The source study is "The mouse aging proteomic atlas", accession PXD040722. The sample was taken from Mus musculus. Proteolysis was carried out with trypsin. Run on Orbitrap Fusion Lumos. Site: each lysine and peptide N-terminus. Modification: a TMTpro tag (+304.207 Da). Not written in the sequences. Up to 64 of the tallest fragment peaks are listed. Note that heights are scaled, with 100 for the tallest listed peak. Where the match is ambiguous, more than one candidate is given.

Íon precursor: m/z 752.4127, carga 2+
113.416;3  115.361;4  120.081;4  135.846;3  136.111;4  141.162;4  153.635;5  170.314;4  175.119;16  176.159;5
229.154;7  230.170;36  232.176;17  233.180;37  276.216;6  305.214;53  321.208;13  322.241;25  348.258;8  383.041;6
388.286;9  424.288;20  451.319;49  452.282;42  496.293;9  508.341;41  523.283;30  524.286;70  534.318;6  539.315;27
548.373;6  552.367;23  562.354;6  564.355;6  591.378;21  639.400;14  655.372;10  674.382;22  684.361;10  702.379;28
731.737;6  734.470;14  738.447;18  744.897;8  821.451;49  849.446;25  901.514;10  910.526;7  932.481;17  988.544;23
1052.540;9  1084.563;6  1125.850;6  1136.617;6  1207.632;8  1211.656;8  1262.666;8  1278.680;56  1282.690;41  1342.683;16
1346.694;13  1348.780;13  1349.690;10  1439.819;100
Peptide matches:
#1 FSYFM[Oxidation]GK (confidence 0.99)
Modifications: oxidation on M5
Elemental formula: C59[13C]14H108N10[15N]4O17S
Calculated monoisotopic mass: 1502.8089 Da
Precursor error: +1.3 ppm
Intensity explained: 40%
Backbone bonds with an ion: 6 of 6
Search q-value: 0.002
Identified fragments: 120.081 is F immonium | 305.214 is intact tag | 424.288 is a1 | 451.319 is y1 | 452.282 is b1 | 508.341 is y2 | 539.315 is b2 | 591.378 is y3-CH4SO | 655.372 is y3 | 674.382 is a3 | 684.361 is b3-H2O | 702.379 is b3 | 738.447 is y4-CH4SO | 821.451 is a4 | 849.446 is b4 | 901.514 is y5-CH4SO | 932.481 is b5-CH4SO | 988.544 is y6-CH4SO | 1052.540 is y6